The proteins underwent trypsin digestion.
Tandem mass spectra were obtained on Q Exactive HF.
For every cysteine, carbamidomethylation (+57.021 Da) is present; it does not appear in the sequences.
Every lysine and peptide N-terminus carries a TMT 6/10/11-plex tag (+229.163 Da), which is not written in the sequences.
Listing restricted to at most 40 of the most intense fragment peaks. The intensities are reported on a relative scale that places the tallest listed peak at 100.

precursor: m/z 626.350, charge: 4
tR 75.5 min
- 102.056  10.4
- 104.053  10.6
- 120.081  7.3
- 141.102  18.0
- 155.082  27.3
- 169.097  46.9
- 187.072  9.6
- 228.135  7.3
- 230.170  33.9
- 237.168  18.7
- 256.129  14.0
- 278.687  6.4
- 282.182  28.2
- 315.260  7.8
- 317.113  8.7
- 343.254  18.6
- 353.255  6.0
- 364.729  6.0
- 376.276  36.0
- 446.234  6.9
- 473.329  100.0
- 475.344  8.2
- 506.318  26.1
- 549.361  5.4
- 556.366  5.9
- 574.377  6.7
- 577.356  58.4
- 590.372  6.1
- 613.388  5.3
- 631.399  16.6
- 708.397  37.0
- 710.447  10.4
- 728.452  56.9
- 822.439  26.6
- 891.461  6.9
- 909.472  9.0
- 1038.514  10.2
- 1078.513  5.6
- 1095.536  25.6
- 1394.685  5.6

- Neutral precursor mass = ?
  Take the m/z, subtract 1.00728, multiply what remains by 4, and you get 2501.371 Da.

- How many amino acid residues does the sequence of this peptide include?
  20 residues long.

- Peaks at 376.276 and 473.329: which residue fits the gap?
  The observed gap, 97.053, agrees with the residue mass of proline (P), 97.053.

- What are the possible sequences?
  IYAMNSEGLGEPALVPGTPK (0.99)

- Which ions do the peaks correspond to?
  376.28,y1
473.33,y2
237.17,y2^2
574.38,y3
631.40,y4
728.45,y5
364.73,y5^2
343.25,b1
506.32,b2
577.36,b3
708.40,b4
822.44,b5
909.47,b6
1038.51,b7
1095.54,b8
1394.69,b11
556.37,y3-18
278.69,y3-18^2
613.39,y4-18
710.45,y5-18
891.46,b6-18
1078.51,b8-17
315.26,a1
549.36,a3
141.10,int PA-28
155.08,int PG
169.10,int PA
187.07,int EG
228.14,int GLG
256.13,int PGT
282.18,int PAL
102.06,imm(E)
104.05,imm(M)
230.17,tag ion

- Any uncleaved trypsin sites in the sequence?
  None.

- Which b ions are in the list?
  b1, b2, b3, b4, b5, b6, b7, b8 and b11.